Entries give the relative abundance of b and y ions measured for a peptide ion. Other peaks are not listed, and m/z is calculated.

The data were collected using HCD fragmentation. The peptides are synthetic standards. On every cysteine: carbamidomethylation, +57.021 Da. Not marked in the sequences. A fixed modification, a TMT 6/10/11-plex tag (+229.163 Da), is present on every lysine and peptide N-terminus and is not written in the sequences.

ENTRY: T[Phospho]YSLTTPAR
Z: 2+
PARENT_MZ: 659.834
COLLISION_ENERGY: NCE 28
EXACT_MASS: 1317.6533
m/z (Th)	Relative	annotation
175.12	70	y1
246.16	4	y2
343.21	60	y3
411.18	95	b1
444.26	39	y4
545.30	35	y5
574.25	9	b2
658.39	38	y6
661.28	10	b3
745.42	40	y7
774.36	13	b4
875.41	5	b5
908.48	100	y8
1144.55	11	b8

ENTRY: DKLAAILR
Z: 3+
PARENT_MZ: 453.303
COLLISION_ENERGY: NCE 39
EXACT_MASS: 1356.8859
m/z (Th)	Relative	annotation
175.12	55	y1
288.20	3	y2
345.20	13	b1
351.73	8	b2^2
401.29	2	y3
408.27	12	b3^2
443.79	47	b4^2
472.32	6	y4
479.31	100	b5^2
507.36	21	y7^2
535.85	39	b6^2
543.36	8	y5
592.39	13	b7^2
656.45	6	y6
886.58	1	b4
957.61	4	b5

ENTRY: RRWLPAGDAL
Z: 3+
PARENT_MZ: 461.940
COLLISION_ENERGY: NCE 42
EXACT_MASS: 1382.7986
m/z (Th)	Relative	annotation
132.10	61	y1
203.14	10	y2
271.69	6	b2^2
364.73	9	b3^2
386.27	9	b1
421.27	11	b4^2
469.80	10	b5^2
505.32	13	b6^2
533.83	37	b7^2
591.34	100	b8^2
626.86	2	b9^2
728.45	1	b3

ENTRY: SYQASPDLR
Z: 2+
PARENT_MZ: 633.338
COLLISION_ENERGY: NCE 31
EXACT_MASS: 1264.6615
m/z (Th)	Relative	annotation
175.12	6	y1
288.20	100	y2
317.20	4	b1
480.27	3	b2
608.32	4	b3
658.35	2	y6
679.36	7	b4
766.39	11	b5
786.41	1	y7
949.47	3	y8
978.47	79	b7
1091.56	3	b8

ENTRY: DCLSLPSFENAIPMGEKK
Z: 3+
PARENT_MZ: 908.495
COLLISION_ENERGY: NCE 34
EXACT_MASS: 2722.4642
m/z (Th)	Relative	annotation
345.20	31	b1
367.27	5	y2^2
376.28	25	y1
460.30	9	y4^2
505.23	11	b2
525.82	2	y5^2
574.35	96	y6^2
618.31	17	b3
630.89	7	y7^2
666.41	5	y8^2
705.34	49	b4
733.53	9	y2
818.43	100	b5
919.60	11	y4
953.53	4	y13^2
1002.51	11	b7
1050.64	6	y5
1147.69	99	y6
1260.78	5	y7
1278.62	4	b9
1392.67	5	b10
1463.70	7	b11

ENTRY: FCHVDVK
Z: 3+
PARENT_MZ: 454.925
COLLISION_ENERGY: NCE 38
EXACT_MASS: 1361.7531
m/z (Th)	Relative	annotation
337.67	34	b3^2
376.28	68	y1
377.24	31	b1
387.20	3	b4^2
413.75	3	y5^2
444.72	28	b5^2
475.34	77	y2
493.77	1	y6^2
537.27	100	b2
590.37	88	y3
674.33	35	b3
689.44	18	y4
773.40	1	b4
826.50	1	y5
888.42	3	b5

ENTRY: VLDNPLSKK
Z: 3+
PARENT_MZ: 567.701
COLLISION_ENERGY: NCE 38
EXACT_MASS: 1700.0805
m/z (Th)	Relative	annotation
329.24	39	b1
367.27	4	y2^2
376.28	22	y1
410.79	11	y3^2
442.32	15	b2
467.33	4	y4^2
515.85	50	y5^2
557.35	85	b3
572.88	100	y6^2
630.39	20	y7^2
663.41	11	b8^2
671.39	41	b4
686.93	39	y8^2
733.53	4	y2
768.45	2	b5
820.57	17	y3
881.53	4	b6
933.65	2	y4
1030.70	7	y5

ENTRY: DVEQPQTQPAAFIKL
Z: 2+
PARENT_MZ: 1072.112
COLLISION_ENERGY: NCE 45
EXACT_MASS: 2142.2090
m/z (Th)	Relative	annotation
345.20	100	b1
444.27	38	b2
489.36	27	y2
573.31	67	b3
602.44	12	y3
701.37	43	b4
749.51	8	y4
798.42	3	b5
820.55	5	y5
891.59	2	y6
926.48	6	b6
988.64	9	y7
1027.53	2	b7
1155.58	2	b8

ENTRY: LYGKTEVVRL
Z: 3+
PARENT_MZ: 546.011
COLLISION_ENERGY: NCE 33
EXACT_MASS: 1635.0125
m/z (Th)	Relative	annotation
132.10	8	y1
288.20	4	y2
343.25	22	b1
387.27	26	y3
460.80	16	b4^2
486.34	26	y4
506.32	8	b2
511.33	14	b5^2
565.86	12	y8^2
575.85	100	b6^2
615.38	6	y5
625.38	88	b7^2
647.39	68	y9^2
674.92	54	b8^2

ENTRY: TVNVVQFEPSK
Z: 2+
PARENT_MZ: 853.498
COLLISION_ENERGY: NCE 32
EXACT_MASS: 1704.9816
m/z (Th)	Relative	annotation
331.22	24	b1
376.28	17	y1
430.29	23	b2
463.31	3	y2
544.33	33	b3
560.36	100	y3
643.40	41	b4
689.40	21	y4
742.47	37	b5
836.47	27	y5
870.52	27	b6
964.53	24	y6
1017.59	14	b7
1063.60	24	y7
1146.64	31	b8
1162.67	5	y8
1276.71	10	y9
1330.72	1	b10
1375.78	5	y10

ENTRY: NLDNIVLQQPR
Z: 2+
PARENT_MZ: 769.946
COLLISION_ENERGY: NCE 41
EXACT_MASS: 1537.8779
m/z (Th)	Relative	annotation
175.12	22	y1
272.17	40	y2
344.21	58	b1
400.23	8	y3
457.30	16	b2
528.29	10	y4
572.32	55	b3
641.37	15	y5
686.37	100	b4
740.44	13	y6
799.45	68	b5
853.53	10	y7
898.52	38	b6
967.57	45	y8
1011.60	9	b7
1082.60	11	y9
1195.68	6	y10

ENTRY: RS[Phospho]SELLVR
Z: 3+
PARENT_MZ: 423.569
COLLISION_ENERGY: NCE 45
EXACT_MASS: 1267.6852
m/z (Th)	Relative	annotation
175.12	100	y1
193.64	37	b1^2
194.14	6	y3^2
274.19	32	y2
277.14	7	b2^2
385.18	21	b4^2
386.27	5	b1
387.27	48	y3
441.72	2	b5^2
442.22	2	y7^2
500.36	30	y4
716.43	7	y6